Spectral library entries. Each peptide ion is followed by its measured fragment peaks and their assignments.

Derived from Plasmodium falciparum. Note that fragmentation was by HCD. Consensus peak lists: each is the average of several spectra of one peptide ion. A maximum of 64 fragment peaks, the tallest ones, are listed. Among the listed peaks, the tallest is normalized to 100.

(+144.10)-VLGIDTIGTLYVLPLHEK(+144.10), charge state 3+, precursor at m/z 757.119
110.07; 19 "imm H" / 129.10; 7 / 136.08; 68 "imm Y" / 145.11; 17 "tag ion" / 157.13; 6 /
159.09; 28 / 175.12; 9 / 183.15; 9 "int. LP-CO" / 187.11; 29 / 187.14; 5 "int. TI-CO" /
201.12; 5 / 211.14; 6 "int. LP" / 212.10; 5 / 215.14; 7 "int. TI" / 217.08; 5 "int. DT" /
235.14; 6 "int. YV-CO" / 244.18; 8 "b1" / 254.15; 9 / 263.14; 7 "int. YV" / 279.16; 18 "y3(2+)" /
291.21; 66 "y1" / 345.23; 5 / 348.20; 7 "int. PLH" / 357.26; 7 "b2" / 372.22; 6 /
384.23; 17 "y5(2+)" / 388.27; 10 / 402.25; 23 "y2-H2O" / 404.30; 7 / 405.76; 6 /
408.19; 6 / 414.28; 18 "b3" / 419.76; 7 / 420.26; 40 "y2" / 428.77; 9 /
440.77; 9 "y6(2+)" / 457.28; 8 / 477.25; 7 "int. PLHE" / 498.80; 10 / 499.37; 8 "a4" /
507.80; 7 / 527.37; 22 "b4" / 541.34; 8 / 555.34; 10 / 557.32; 63 "y3" /
587.36; 5 / 642.40; 42 "b5" / 670.40; 15 "y4" / 680.39; 5 / 725.43; 27 "b6-H2O" /
743.44; 38 "b6" / 749.45; 5 "y5-H2O" / 765.45; 7 / 767.45; 100 "y5" / 769.39; 9 /
838.51; 14 "b7-H2O" / 856.53; 14 "b7" / 880.54; 24 "y6" / 913.55; 16 "b8" / 979.61; 10 "y7" /
996.59; 30 "b9-H2O" / 1014.60; 11 "b9" / 1109.67; 8 "b10-H2O" / 1142.67; 8 "y8"
Estimated confidence: 0.99

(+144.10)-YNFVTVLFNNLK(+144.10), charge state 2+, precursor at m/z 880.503
101.07; 11 / 104.05; 4 / 110.07; 15 / 129.07; 4 / 129.10; 16 /
130.09; 4 / 133.04; 7 / 136.08; 51 "imm Y" / 145.11; 45 "tag ion" / 147.11; 9 /
157.10; 5 / 159.09; 10 / 183.15; 7 / 185.09; 5 / 187.11; 4 /
197.13; 8 / 199.11; 5 / 201.12; 11 "int. VT" / 211.14; 7 / 215.14; 27 /
216.10; 6 / 228.13; 7 "int. NL" / 228.18; 7 / 233.17; 4 "int. LF-CO" / 235.11; 5 /
240.13; 6 / 243.13; 7 / 257.13; 5 / 261.16; 4 "int. LF" / 263.14; 4 /
291.22; 100 "y1" / 301.20; 7 / 308.17; 24 "b1" / 315.22; 10 / 371.16; 5 /
386.29; 6 "y2-H2O" / 388.27; 12 / 404.30; 33 "y2" / 414.29; 26 / 422.22; 40 "b2" /
485.32; 43 / 518.34; 28 "y3" / 527.37; 33 / 541.29; 66 "a3" / 569.29; 96 "b3" /
632.39; 32 "y4" / 640.36; 17 "a4" / 668.36; 41 "b4" / 751.39; 48 "b5-H2O" / 769.40; 15 "b5" /
779.45; 37 "y5" / 837.35; 5 / 850.46; 13 "b6-H2O" / 892.54; 42 "y6" / 991.61; 29 "y7" /
1075.63; 16 "y8-NH3" / 1092.66; 47 "y8" / 1191.72; 11 "y9"
Estimated confidence: 0.99

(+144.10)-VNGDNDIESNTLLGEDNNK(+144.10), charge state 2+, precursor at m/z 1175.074
102.06; 6 "imm E" / 110.07; 29 / 129.10; 13 / 136.08; 32 / 145.11; 57 "tag ion" /
145.11; 6 / 175.12; 12 / 184.07; 18 "int. SN-H2O" / 185.06; 5 / 186.12; 5 /
198.09; 5 "int. NT-H2O" / 200.14; 6 / 202.08; 5 "int. SN" / 212.07; 13 / 216.10; 13 "int. NT" /
216.18; 15 "a1" / 226.08; 15 / 228.13; 12 / 228.18; 23 / 229.09; 31 "int. NN" /
230.08; 16 "int. DN" / 241.08; 5 / 243.11; 6 / 244.09; 13 / 244.18; 21 "b1" /
259.15; 17 / 273.14; 5 / 274.19; 5 "y1-NH3" / 291.22; 100 "y1" / 326.11; 5 /
342.18; 5 / 343.16; 5 "int. NDI" / 358.22; 15 "b2" / 388.20; 5 / 388.23; 6 "y2-NH3" /
404.30; 5 / 405.26; 46 "y2" / 415.24; 5 "b3" / 424.56; 6 / 502.28; 11 "y3-NH3" /
519.30; 58 "y3" / 530.27; 58 "b4" / 617.30; 5 "y4-NH3" / 634.33; 40 "y4" / 644.31; 26 "b5" /
721.35; 5 / 742.32; 17 "b6-NH3" / 759.34; 97 "b6" / 763.37; 6 "y5" / 803.37; 14 "y6-NH3" /
820.39; 76 "y6" / 872.43; 30 "b7" / 916.45; 5 "y7-NH3" / 933.48; 32 "y7" / 1002.47; 18 /
1046.56; 18 "y8" / 1070.49; 5 "b9-H2O" / 1088.50; 11 "b9" / 1147.61; 13 "y9" / 1202.54; 13 "b10" /
1261.64; 5 / 1286.56; 6 "b11-NH3" / 1348.68; 14 "y11" / 1477.73; 7 "y12"
Estimated confidence: 0.99